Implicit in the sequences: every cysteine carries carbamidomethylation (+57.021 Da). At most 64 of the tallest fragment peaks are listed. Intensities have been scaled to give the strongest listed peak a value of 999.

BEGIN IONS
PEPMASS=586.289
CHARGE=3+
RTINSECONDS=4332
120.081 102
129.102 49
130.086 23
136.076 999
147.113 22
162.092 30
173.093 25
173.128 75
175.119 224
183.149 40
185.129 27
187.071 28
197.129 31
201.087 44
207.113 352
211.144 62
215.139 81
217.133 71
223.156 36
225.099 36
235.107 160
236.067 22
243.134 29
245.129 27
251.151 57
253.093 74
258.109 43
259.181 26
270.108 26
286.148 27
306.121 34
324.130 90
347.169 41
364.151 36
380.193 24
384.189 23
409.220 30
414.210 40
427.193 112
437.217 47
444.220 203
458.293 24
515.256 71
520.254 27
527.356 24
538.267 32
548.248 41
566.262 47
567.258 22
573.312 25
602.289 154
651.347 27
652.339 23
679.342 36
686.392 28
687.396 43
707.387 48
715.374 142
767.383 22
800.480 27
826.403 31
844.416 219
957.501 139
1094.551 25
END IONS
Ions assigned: 175.119 = y1 +R, 347.169 = y3 +GD, 444.220 = y4 +P, 515.256 = y5 +A, 602.289 = y6 +S, 715.374 = y7 +L, 844.416 = y8 +E, 957.501 = y9 +L, 1094.551 = y10 +H, 235.107 = b2 +YA, 364.151 = b3 +E, 427.193 = y4-17, 826.403 = y8-18, 207.113 = a2, 173.093 = internal-AE-28, 185.129 = internal-IA, 187.071 = internal-AD, 201.087 = internal-AE, 215.139 = internal-EI-28, 223.156 = internal-HL-28, 225.099 = internal-DH-28, 243.134 = internal-EI, 251.151 = internal-HL, 253.093 = internal-DH, 270.108 = internal-PGD, 324.130 = internal-ADH, 380.193 = internal-HLE, 437.217 = internal-IADH, 136.076 = imm. Y
Plausible peptides: {"YAEIADHLELSAPGDR": "99%"}
Modified residues: none
Chemical formula: C76H117N21O27
Calculated monoisotopic mass: 1755.8428 Da
Backbone bonds with an ion: 11 of 15
Species: Proteus mirabilis
Neutral mass: 1755.845 Da
Order taken from the database: Y1-A2, I4-D6, G14-D15

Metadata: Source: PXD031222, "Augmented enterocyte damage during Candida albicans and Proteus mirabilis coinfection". The study covers Candida albicans and Proteus mirabilis HI4320. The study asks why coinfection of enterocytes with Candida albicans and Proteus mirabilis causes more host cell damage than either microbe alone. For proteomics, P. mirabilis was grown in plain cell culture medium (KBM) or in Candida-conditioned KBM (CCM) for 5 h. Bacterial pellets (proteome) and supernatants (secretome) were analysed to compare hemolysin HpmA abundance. Pellets were bead-beaten in SDS lysis buffer; supernatants were concentrated on C4 SPE. Proteins were reduced, alkylated, acetone-precipitated and digested with trypsin/LysC. Nano-LC on a 50 cm C18 column, positive ESI, Q Exactive HF data-dependent Top15 HCD, label-free. Conditions of this sample: strain: HI4320; medium: KBM cell culture medium; treatment: none (unconditioned medium); time: 5 h. Cleaved with trypsin. The peptides were measured on Q Exactive HF.